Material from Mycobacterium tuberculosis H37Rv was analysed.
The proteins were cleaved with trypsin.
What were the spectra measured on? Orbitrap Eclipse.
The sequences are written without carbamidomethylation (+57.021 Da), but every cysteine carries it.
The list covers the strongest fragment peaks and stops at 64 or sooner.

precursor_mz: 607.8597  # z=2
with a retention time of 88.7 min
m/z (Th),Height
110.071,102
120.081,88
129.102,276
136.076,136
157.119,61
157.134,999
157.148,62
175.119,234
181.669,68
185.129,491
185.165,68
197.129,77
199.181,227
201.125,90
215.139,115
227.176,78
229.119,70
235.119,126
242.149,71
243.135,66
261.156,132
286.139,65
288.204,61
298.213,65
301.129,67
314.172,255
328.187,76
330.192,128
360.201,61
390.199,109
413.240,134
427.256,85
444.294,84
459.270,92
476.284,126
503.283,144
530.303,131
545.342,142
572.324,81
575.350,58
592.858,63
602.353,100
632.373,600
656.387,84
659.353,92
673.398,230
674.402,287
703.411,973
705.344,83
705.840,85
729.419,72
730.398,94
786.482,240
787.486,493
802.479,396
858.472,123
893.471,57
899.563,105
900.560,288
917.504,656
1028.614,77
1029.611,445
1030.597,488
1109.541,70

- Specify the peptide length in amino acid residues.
  12 residues in total.

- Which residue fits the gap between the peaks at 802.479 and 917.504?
  Measured gap 115.025 versus residue mass 115.027: a match to aspartate (D).

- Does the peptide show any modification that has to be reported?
  Negative.

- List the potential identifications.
  ALLDVAGVTVTR, firm

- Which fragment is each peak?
  y1 at 175.12 | y4 at 476.28 | y5 at 575.35 | y6 at 632.37 | y7 at 703.41 | y8 at 802.48 | y9 at 917.50 | y10 at 1030.60 | b2 at 185.13 | b3 at 298.21 | b4 at 413.24 | a2 at 157.13 | LL-CO internal at 199.18 | VT internal at 201.13 | LL internal at 227.18 | LD internal at 229.12 | DVA internal at 286.14 | LDV internal at 328.19
Probably mixed in: AIEILQTGVIR, charge 2, m/z 606.87; its peaks: y2 at 288.20 | b3 at 314.17 | b4 at 427.26 | y4 at 444.29 | y5 at 545.34 | y6 at 673.40 | y7 at 786.48 | y8 at 899.56 | y9 at 1028.61